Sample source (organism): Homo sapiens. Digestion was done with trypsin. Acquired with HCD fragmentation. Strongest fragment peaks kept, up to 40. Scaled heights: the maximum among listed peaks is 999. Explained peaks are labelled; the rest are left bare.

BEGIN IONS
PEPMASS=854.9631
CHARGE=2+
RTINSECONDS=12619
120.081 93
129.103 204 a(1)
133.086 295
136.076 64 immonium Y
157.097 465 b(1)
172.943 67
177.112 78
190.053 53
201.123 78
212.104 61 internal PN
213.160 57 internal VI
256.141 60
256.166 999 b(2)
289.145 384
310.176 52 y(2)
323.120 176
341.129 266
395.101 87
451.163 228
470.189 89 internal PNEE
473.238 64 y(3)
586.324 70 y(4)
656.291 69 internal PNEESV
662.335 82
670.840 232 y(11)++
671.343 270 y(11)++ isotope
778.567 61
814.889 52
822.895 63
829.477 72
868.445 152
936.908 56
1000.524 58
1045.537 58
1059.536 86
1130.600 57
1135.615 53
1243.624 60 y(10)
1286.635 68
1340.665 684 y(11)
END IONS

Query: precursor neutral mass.
Neutral mass = 2 × (m/z − 1.00728) = 1707.912 Da.

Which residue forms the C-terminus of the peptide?
K, lysine.

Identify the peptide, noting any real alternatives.
- [+43.0058]-IVIPNEESVVIYYK (very high, 99%)